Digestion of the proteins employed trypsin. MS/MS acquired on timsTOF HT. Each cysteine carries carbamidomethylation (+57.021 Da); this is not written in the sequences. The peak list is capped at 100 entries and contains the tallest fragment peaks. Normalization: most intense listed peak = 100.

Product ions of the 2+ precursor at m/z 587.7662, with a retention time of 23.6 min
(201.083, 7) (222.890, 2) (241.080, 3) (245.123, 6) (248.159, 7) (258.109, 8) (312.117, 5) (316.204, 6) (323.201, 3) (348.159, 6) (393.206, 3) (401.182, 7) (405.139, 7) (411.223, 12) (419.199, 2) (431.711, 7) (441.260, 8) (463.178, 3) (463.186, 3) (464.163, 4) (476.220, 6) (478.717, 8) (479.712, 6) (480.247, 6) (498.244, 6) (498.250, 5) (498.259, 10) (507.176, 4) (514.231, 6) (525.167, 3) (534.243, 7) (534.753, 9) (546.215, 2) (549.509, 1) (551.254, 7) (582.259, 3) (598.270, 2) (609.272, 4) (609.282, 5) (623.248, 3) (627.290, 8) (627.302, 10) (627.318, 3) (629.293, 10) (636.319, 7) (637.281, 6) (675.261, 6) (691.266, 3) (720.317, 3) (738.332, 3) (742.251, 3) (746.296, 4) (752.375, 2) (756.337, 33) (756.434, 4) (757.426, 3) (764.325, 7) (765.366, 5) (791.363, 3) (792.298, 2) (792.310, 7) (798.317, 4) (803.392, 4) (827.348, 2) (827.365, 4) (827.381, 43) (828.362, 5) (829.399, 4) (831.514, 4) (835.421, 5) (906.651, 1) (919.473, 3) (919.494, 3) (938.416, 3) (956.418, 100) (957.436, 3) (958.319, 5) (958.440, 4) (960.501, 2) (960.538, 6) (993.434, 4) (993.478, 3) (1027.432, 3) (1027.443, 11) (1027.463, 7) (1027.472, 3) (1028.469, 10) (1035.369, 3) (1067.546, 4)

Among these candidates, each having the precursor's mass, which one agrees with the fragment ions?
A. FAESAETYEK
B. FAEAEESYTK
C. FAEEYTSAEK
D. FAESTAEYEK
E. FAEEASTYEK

B
Matching b and y ions: 6 for A, 13 for B, 6 for C, 6 for D and 7 for E.

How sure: 99%
Peak labels: 956.418: y8+, 827.381: y7+, 756.337: y6+, 411.223: y3+, 498.259: y4+, 627.302: y5+, 478.717: y8++, 401.182: b4-H2O+, 1027.463: y9+, 764.325: b7+, 248.159: y2+, 514.231: y9++, 348.159: b3+, 480.247: y4-H2O+, 609.282: y5-H2O+, 746.296: b7-H2O+, 738.332: y6-H2O+, 393.206: y3-H2O+, 938.416: y8-H2O+, 419.199: b4+